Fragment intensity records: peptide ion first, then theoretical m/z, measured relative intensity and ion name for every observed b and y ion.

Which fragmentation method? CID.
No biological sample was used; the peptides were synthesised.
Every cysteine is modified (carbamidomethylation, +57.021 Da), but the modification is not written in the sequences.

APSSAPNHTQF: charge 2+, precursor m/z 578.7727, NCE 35
169.097	2.00 (b2)
256.129	5.00 (b3)
294.145	4.00 (y2)
343.161	7.00 (b4)
372.177	4.00 (y6²⁺)
395.193	6.00 (y3)
407.696	4.00 (y7²⁺)
414.198	30.00 (b5)
432.204	4.00 (b9²⁺)
451.212	3.00 (y8²⁺)
494.728	6.00 (y9²⁺)
496.233	66.02 (b10²⁺)
532.251	4.00 (y4)
543.254	52.00 (y10²⁺)
625.294	2.00 (b7)
646.294	2.00 (y5)
743.347	100.00 (y6)
762.353	12.00 (b8)
814.384	14.00 (y7)
863.401	14.00 (b9)
901.416	12.00 (y8)
988.448	23.00 (y9)
991.459	5.00 (b10)

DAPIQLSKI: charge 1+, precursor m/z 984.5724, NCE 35
347.229	1.00 (y3)
397.208	4.00 (b4)
460.313	8.00 (y4)
525.267	13.00 (b5)
588.372	11.00 (y5)
638.351	45.00 (b6)
701.456	2.00 (y6)
725.383	30.00 (b7)
798.508	58.98 (y7)
853.478	12.00 (b8)
869.545	100.00 (y8)

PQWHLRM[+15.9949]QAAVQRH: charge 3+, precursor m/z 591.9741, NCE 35
226.119	13.79 (b2)
409.725	5.17 (b6²⁺)
412.198	5.17 (b3)
440.236	3.45 (y3)
478.740	1.72 (y8²⁺)
483.242	3.45 (b7²⁺)
539.305	8.62 (y4)
547.272	15.52 (b8²⁺)
549.257	5.17 (b4)
556.791	18.97 (y9²⁺)
582.790	31.03 (b9²⁺)
610.342	12.07 (y5)
613.333	12.07 (y10²⁺)
618.309	6.90 (b10²⁺)
662.341	5.17 (b5)
667.843	3.45 (b11²⁺)
681.862	36.21 (y11²⁺)
774.902	100.00 (y12²⁺)
809.438	13.79 (y7)
818.442	3.45 (b6)
838.931	10.35 (y13²⁺)
956.473	1.72 (y8)

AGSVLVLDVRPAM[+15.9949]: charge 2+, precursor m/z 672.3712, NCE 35
237.090	2.00 (y2)
315.166	3.00 (b4)
334.143	49.00 (y3)
428.250	12.00 (b5)
490.244	50.98 (y4)
505.803	2.00 (b10²⁺)
515.292	2.00 (y9²⁺)
527.319	25.00 (b6)
554.330	1.00 (b11²⁺)
564.826	2.00 (y10²⁺)
589.313	34.01 (y5)
589.848	11.00 (b12²⁺)
608.342	3.00 (y11²⁺)
636.853	2.00 (y12²⁺)
640.403	27.00 (b7)
704.340	66.99 (y6)
755.430	20.00 (b8)
817.424	83.98 (y7)
854.498	28.00 (b9)
916.492	42.99 (y8)
1010.599	100.00 (b10)
1029.576	18.99 (y9)
1178.689	3.00 (b12)

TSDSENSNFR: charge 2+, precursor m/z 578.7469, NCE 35
175.119	5.55 (y1)
189.087	13.33 (b2)
304.114	15.55 (b3)
322.187	26.66 (y2)
383.678	3.33 (y6²⁺)
391.146	11.11 (b4)
427.194	3.33 (y7²⁺)
436.230	21.11 (y3)
484.707	28.88 (y8²⁺)
520.189	27.78 (b5)
523.262	38.89 (y4)
528.223	21.11 (y9²⁺)
634.231	10.00 (b6)
637.305	89.99 (y5)
721.263	5.55 (b7)
766.348	38.89 (y6)
835.306	12.22 (b8)
853.380	63.33 (y7)
968.407	100.00 (y8)
982.375	8.89 (b9)
1055.439	3.33 (y9)

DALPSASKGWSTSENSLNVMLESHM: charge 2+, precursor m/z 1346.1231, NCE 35
503.192	5.00 (y4)
555.277	2.00 (b6)
616.276	10.00 (y5)
642.309	2.00 (b7)
747.316	20.00 (y6)
770.404	2.00 (b8)
809.871	2.00 (b16²⁺)
827.426	6.00 (b9)
846.385	8.00 (y7)
960.428	17.00 (y8)
961.425	7.00 (y17²⁺)
972.969	2.00 (b19²⁺)
1013.505	12.00 (b10)
1025.472	5.00 (y18²⁺)
1068.988	5.00 (y19²⁺)
1073.512	7.00 (y9)
1100.537	5.00 (b11)
1104.507	9.00 (y20²⁺)
1159.552	1.00 (b22²⁺)
1160.544	11.00 (y10)
1196.549	100.00 (y22²⁺)
1201.585	3.00 (b12)
1203.068	1.00 (b23²⁺)
1253.091	16.00 (y23²⁺)
1271.598	16.00 (b24²⁺)
1274.587	15.00 (y11)
1288.617	47.00 (b13)
1403.629	4.00 (y12)
1417.659	4.00 (b14)
1490.661	12.00 (y13)
1531.702	5.00 (b15)
1591.709	10.00 (y14)
1618.734	2.00 (b16)
1678.741	21.00 (y15)
1731.818	4.00 (b17)
1845.861	4.00 (b18)
1864.820	7.00 (y16)
1921.842	23.00 (y17)
1944.930	7.00 (b19)

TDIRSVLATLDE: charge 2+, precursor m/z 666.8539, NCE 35
217.082	3.00 (b2)
263.087	33.01 (y2)
330.166	12.00 (b3)
376.171	22.00 (y3)
428.748	4.00 (b8²⁺)
477.219	41.99 (y4)
479.272	12.00 (b9²⁺)
486.267	10.00 (b4)
502.275	6.00 (y9²⁺)
535.814	23.00 (b10²⁺)
548.256	37.01 (y5)
558.817	9.00 (y10²⁺)
573.299	10.00 (b5)
593.327	58.98 (b11²⁺)
616.330	9.00 (y11²⁺)
672.367	8.00 (b6)
760.409	5.00 (y7)
785.452	70.02 (b7)
847.441	9.00 (y8)
856.489	100.00 (b8)
957.536	58.01 (b9)
1003.542	3.00 (y9)
1070.620	60.01 (b10)
1116.626	3.00 (y10)
1185.647	11.00 (b11)

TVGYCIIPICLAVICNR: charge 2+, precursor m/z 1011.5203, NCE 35
449.193	4.00 (y3)
562.277	8.00 (y4)
661.345	5.00 (y5)
664.862	1.00 (y11²⁺)
694.323	3.00 (b6)
732.382	4.00 (y6)
807.407	7.00 (b7)
845.466	2.00 (y7)
904.460	2.00 (b8)
911.462	2.00 (y15²⁺)
1005.497	2.00 (y8)
1215.634	100.00 (y10)
1290.658	2.00 (b11)
1328.718	18.99 (y11)
1361.696	1.00 (b12)
1441.802	4.00 (y12)
1460.764	5.00 (b13)
1573.848	4.00 (b14)
1601.832	4.00 (y13)

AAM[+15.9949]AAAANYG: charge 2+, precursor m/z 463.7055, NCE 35
239.103	16.90 (y2)
290.117	2.82 (b3)
353.146	15.49 (y3)
361.154	5.64 (b4)
424.183	69.02 (y4)
432.191	57.74 (b5)
495.220	59.15 (y5)
503.228	100.00 (b6)
566.257	7.04 (y6)
574.265	28.16 (b7)
637.294	5.64 (y7)
688.308	42.26 (b8)
851.372	1.41 (b9)

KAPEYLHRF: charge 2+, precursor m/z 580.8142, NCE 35
200.139	4.00 (b2)
286.669	2.00 (y4²⁺)
297.192	5.00 (b3)
322.187	3.00 (y2)
426.235	4.00 (b4)
432.722	6.00 (y6²⁺)
459.246	8.00 (y3)
481.248	91.02 (y7²⁺)
498.275	23.00 (b8²⁺)
516.767	43.99 (y8²⁺)
572.330	100.00 (y4)
735.394	10.00 (y5)
864.436	3.00 (y6)
961.489	36.01 (y7)
1032.526	7.00 (y8)

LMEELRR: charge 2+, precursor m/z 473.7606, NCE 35
175.119	67.87 (y1)
245.132	28.56 (b2)
287.177	63.09 (y4²⁺)
331.220	9.52 (y2)
351.698	39.28 (y5²⁺)
374.174	13.10 (b3)
386.705	7.14 (b6²⁺)
417.219	82.13 (y6²⁺)
444.304	46.44 (y3)
503.217	13.10 (b4)
573.347	16.66 (y4)
616.301	3.57 (b5)
702.389	29.76 (y5)
772.402	100.00 (b6)
833.430	14.28 (y6)

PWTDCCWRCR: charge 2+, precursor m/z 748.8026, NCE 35
284.139	8.00 (b2)
335.150	5.00 (y2)
385.187	3.00 (b3)
491.251	3.00 (y3)
499.199	100.00 (y6²⁺)
500.214	24.00 (b4)
556.713	7.00 (y7²⁺)
607.237	7.00 (y8²⁺)
660.245	8.00 (b5)
661.747	4.00 (b9²⁺)
677.330	3.00 (y4)
700.276	7.00 (y9²⁺)
820.275	4.00 (b6)
837.361	1.00 (y5)
997.391	11.00 (y6)
1112.418	1.00 (y7)
1162.456	4.00 (b8)
1322.486	3.00 (b9)